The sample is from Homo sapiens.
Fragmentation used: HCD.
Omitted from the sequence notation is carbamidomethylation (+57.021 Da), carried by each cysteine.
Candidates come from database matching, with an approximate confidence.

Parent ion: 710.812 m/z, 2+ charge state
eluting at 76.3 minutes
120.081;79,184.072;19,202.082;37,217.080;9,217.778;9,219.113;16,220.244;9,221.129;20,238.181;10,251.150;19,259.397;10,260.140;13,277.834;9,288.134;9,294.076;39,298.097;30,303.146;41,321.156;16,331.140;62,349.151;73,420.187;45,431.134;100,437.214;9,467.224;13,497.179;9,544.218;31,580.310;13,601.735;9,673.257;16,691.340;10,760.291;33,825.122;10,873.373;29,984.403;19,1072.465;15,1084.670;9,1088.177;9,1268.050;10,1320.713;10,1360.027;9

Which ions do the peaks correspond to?
294.076 y2 +CD, 431.134 y3 +H, 544.218 y4 +L, 673.257 y5 +E, 760.291 y6 +S, 873.373 y7 +L, 1072.465 y9 +AQ, 202.082 b2 +[+43.0058]-GT, 349.151 b3 +F, 420.187 b4 +A, 984.403 y8-NH3, 184.072 b2-H2O, 331.140 b3-H2O, 321.156 a3, 217.080 internal SE, 219.113 internal FA, 251.150 internal LH, 298.097 internal HC, 467.224 internal SELH, 120.081 Imm-F

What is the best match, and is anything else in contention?
[+43.0058]-GTFAQLSELHCD (confidence 0.99)